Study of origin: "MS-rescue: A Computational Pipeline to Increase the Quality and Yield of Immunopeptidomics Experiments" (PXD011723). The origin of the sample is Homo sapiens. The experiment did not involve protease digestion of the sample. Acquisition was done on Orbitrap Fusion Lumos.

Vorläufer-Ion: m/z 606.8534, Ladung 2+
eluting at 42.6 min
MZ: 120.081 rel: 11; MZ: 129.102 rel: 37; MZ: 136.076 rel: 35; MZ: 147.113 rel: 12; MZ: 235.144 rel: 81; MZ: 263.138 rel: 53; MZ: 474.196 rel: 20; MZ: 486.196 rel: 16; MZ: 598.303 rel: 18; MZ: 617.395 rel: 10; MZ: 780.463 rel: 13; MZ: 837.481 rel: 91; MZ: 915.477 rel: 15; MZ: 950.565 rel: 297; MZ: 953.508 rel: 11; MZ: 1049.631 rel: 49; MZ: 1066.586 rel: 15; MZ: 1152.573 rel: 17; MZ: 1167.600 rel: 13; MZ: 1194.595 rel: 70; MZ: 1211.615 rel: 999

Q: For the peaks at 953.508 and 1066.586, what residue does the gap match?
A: Between the peaks lies a gap of 113.078, matching leucine or isoleucine (L/I), for which the residue mass is 113.084.

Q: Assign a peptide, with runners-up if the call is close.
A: YVLGYKQTLK
Probability correct: 99%
Other candidates: none in contention

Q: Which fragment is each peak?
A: 147.113: y1 | 617.395: y5 | 780.463: y6 | 837.481: y7 | 950.565: y8 | 1049.631: y9 | 263.138: b2 | 953.508: b8 | 1066.586: b9 | 129.102: y1-H2O | 235.144: a2 | 136.076: imm. Y

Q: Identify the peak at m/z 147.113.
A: m/z 147.113 is y1: the last residue (K), charge 1+.

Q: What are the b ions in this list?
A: b2, b8 and b9.

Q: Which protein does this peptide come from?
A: Large ribosomal subunit protein eL30 (RPL30, P62888), residues 27 to 36.

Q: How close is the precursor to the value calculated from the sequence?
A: Theoretical m/z 606.8530; mass error +0.7 ppm.